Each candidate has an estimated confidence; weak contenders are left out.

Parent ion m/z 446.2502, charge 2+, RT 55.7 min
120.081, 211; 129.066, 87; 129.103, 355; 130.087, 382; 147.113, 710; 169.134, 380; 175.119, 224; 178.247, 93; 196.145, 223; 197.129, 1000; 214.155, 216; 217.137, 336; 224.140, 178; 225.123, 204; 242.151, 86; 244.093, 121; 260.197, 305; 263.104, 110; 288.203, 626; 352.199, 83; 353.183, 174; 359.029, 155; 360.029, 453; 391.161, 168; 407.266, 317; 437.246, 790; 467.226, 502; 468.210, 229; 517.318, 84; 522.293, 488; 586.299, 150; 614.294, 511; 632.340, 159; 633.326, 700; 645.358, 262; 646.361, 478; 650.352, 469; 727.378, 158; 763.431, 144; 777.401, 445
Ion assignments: {"p-H2O^2": 437.246, "y1": 147.113, "y5-NH3": 633.326, "b5-H2O": 614.294, "b4-H2O": 467.226, "y4": 522.293, "y5": 650.352, "y1-NH3": 130.087, "y1-H2O": 129.103, "y3": 407.266, "y2": 260.197, "b4-NH3": 468.210, "a2": 214.155, "imm F": 120.081, "b2-NH3": 225.123, "b2-H2O": 224.140, "b3-NH3": 353.183, "internal QDF": 391.161, "y5-H2O": 632.340, "b6-H2O": 727.378, "y6": 763.431, "internal QD": 244.093, "internal DF": 263.104, "b2": 242.151, "b3-H2O": 352.199}
Top candidate: QLQDFLK, high
Modifications: none
Formula: C41H66N10O12
Mass error: -0.4 ppm
Matched intensity: 61%
Cleavages seen: 6 of 6
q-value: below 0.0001
Organism: Moorella thermoacetica
Observed mass: 890.486 Da
Order taken from the database: none

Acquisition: Sample from Moorella thermoacetica ATCC 39073. Recorded for this sample: strain: ATCC 39073. The protease here was trypsin. Data were collected with HCD fragmentation on Orbitrap Fusion Lumos.